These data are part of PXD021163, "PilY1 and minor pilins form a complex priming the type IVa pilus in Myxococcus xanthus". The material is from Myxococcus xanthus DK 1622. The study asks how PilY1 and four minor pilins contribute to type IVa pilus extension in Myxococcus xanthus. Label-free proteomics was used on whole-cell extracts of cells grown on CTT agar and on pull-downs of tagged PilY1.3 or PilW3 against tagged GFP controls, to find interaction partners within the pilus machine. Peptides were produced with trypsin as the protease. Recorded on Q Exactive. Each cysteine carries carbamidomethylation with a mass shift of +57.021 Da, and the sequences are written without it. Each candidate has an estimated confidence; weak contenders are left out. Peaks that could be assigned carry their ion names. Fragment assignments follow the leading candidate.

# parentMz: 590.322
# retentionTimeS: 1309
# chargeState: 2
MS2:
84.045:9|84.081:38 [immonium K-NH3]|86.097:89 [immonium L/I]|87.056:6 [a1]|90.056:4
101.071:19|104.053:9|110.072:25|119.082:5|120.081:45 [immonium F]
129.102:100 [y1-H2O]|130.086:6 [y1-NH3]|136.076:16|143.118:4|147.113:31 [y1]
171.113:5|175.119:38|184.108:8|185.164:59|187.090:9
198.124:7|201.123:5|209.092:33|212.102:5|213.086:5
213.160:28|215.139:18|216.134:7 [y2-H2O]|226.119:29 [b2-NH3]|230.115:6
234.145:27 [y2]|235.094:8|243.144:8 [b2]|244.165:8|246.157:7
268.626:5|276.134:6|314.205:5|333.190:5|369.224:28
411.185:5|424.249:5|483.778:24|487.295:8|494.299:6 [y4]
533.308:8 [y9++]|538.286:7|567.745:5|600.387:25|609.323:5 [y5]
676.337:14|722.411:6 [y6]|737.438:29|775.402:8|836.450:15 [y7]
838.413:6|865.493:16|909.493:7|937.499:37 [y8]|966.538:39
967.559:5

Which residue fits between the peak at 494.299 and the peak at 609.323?
A residue mass of 115.027, that of aspartate (D), matches the observed gap of 115.024.

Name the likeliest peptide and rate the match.
NKTNIDFISK
Est. probability: 99%

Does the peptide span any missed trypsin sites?
Yes: after K2 (1 in all).

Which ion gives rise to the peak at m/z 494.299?
The peak at m/z 494.299 belongs to y4, i.e. the last 4 residues (FISK), charge 1+.